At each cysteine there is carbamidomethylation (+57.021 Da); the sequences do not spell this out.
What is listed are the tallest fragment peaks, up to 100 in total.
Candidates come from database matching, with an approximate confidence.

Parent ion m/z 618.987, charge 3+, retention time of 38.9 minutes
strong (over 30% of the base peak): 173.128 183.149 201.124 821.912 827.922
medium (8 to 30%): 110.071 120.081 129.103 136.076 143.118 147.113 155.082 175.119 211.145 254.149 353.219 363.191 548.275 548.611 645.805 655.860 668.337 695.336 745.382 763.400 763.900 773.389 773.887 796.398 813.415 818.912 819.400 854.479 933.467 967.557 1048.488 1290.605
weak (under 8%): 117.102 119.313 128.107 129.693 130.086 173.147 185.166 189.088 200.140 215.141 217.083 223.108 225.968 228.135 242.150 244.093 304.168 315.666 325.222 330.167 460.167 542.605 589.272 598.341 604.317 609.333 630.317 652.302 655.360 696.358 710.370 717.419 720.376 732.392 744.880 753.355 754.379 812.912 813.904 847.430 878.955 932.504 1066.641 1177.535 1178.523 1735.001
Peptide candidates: {"SLESENEVLHLQISEK": "secure"}
Formula: C79H131N21O30 | Calculated mass: 1853.9371 Da | Intensity explained: 37% | Backbone bonds with an ion: 10 of 15 | Measured neutral mass: 1853.939 Da | Order not fixed by the main ion series: S1-L2, S4-E5, L11-I13, S14-E15
Marked peaks:
ion	m/z
y1	147.113
y3	363.191
y6	717.419
y7	854.479
y8	967.557
y9	1066.641
y10 2+	598.341
y11 2+	655.360
y13 2+	763.400
y14 2+	827.922
b2	201.124
b3	330.167
y1-H2O	129.103
y1-NH3	130.086
y14-H2O 2+	818.912
y14-NH3 2+	819.400
a2	173.128
int. ESEN	460.167
Imm-H	110.071
y11 2+ iso1	655.860
y13 2+ iso1	763.900

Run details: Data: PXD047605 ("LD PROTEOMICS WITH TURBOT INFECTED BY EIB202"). Species of origin: Scophthalmus maximus. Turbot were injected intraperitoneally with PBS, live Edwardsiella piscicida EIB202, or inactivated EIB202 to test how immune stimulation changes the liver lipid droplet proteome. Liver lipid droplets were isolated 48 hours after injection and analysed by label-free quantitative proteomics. Conditions of this sample: material: liver lipid droplets; time: 48 hours post-injection; treatment: PBS injection (control). Digestion protease: trypsin. Fragment spectra were generated by HCD and measured on Q Exactive HF.